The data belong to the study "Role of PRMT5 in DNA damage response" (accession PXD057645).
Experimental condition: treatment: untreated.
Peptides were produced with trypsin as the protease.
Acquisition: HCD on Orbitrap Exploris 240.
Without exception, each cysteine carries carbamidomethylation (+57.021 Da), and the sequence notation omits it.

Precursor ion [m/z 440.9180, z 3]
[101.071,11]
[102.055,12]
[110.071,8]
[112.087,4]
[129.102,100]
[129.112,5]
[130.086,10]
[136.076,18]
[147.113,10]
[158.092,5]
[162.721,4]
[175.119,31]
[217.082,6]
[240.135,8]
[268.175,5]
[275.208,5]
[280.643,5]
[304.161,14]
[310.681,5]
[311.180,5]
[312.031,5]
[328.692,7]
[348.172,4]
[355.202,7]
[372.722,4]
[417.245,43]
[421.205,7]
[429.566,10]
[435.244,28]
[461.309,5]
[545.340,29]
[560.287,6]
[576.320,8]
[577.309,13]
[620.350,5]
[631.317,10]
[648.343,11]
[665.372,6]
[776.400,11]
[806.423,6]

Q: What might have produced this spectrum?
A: {"KRYEAQKLER": "high"}

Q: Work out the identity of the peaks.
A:
m/z 417.25: y3
m/z 175.12: y1
m/z 545.34: y4
m/z 435.24: parent-NH3+++
m/z 136.08: immonium Y
m/z 304.16: y2
m/z 577.31: b4
m/z 102.06: immonium E
m/z 101.07: immonium Q
m/z 776.40: b6
m/z 648.34: b5
m/z 631.32: b5-NH3
m/z 328.69: y5-NH3++
m/z 560.29: b4-NH3
m/z 620.35: a5
m/z 129.11: immonium R
m/z 280.64: b4-NH3++
m/z 158.09: y1-NH3
m/z 268.18: b2-NH3
m/z 112.09: immonium R-NH3
m/z 372.72: y6++

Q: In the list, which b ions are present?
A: b4, b5 and b6.